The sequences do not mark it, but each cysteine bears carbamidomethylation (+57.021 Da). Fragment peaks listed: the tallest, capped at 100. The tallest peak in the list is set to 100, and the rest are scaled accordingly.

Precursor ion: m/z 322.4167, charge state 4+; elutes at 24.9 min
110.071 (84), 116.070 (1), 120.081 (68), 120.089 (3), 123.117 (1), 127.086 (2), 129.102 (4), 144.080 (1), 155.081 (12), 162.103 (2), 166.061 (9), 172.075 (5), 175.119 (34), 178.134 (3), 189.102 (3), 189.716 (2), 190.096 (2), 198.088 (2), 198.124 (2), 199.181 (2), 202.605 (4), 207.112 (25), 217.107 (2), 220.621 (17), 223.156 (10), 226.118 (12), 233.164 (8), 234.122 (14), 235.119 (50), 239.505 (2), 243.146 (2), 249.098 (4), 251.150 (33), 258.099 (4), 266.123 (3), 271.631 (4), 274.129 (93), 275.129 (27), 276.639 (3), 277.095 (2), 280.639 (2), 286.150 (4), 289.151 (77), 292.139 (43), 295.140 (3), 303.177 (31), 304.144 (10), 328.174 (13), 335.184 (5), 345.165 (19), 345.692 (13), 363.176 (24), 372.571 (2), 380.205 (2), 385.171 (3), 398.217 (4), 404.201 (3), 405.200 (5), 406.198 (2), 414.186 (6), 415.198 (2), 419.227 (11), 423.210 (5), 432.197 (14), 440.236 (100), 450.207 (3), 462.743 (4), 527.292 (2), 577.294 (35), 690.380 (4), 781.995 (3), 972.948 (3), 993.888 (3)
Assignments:
175.12 y1
303.18 y2
440.24 y3
220.62 y3(2+)
577.29 y4
289.15 y4(2+)
690.38 y5
345.69 y5(2+)
419.23 y6(2+)
462.74 y7(2+)
235.12 b2
292.14 b3
363.18 b4
450.21 b5
286.15 y2-NH3
423.21 y3-NH3
280.64 y4-NH3(2+)
217.11 b2-H2O
274.13 b3-H2O
345.17 b4-H2O
432.20 b5-H2O
335.18 a4
127.09 int. PG-CO
155.08 int. PG
223.16 int. LH-CO
226.12 int. PGA
251.15 int. LH
266.12 int. HQ
398.22 int. FLH
110.07 immonium H
120.08 immonium F
First choice: HPGASFLHHQR 0.99
PTMs: none
Calculated monoisotopic mass: 1285.6428 Da
Error: -4.0 ppm
Backbone bonds with an ion: 9 of 10
Protein match: Low-density lipoprotein receptor class A domain-containing protein 4 (LDLRAD4, O15165)
Location: 262-272
Organism: Homo sapiens

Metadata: This sample is of Homo sapiens origin. The data were collected using HCD fragmentation.